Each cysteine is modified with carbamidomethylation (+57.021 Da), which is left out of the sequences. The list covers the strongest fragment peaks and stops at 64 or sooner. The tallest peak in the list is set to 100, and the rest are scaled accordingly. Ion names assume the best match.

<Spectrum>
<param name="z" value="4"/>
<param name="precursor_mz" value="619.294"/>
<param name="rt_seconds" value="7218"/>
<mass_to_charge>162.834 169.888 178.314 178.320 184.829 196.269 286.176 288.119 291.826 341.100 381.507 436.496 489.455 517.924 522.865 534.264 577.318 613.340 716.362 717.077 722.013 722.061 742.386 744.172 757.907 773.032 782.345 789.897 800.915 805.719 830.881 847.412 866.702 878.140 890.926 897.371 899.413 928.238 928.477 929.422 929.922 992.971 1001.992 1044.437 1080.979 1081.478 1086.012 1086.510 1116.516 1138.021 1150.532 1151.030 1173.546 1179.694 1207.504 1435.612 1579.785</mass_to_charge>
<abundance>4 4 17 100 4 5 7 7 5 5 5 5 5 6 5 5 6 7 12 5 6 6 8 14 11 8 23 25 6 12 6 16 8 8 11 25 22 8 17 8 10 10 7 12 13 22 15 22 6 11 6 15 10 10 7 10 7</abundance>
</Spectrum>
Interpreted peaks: [(789.897, "z13++"), (897.371, "c8"), (782.345, "c7"), (1086.510, "z18++ isotope"), (1081.478, "c18++ isotope"), (899.413, "c15++"), (928.477, "y8"), (847.412, "z14++"), (1151.030, "z19++ isotope"), (1086.012, "z18++"), (1080.979, "c18++"), (1044.437, "c9"), (716.362, "z12++"), (890.926, "z15++"), (992.971, "z17++"), (1435.612, "c12"), (288.119, "b3"), (1207.504, "c10"), (286.176, "int(TIA)"), (577.318, "z10++"), (830.881, "c14++"), (1150.532, "z19++")]
Top hit: TGEWFGSDFYDLKPHMMTIAK, confident, 99%
Calculated mass: 2473.1446 Da
Intensity explained: 47%
Stretches of unproven order: T1-G2, F5-G6, M16-T18, I19-K21

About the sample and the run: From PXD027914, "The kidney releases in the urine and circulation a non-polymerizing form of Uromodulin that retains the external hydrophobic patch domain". Recorded for this sample: organism: Homo sapiens; method: Orbitrap Fusion Lumos, trypsin digest, EThcD. Cleaved with trypsin. Fragmented using EThcD.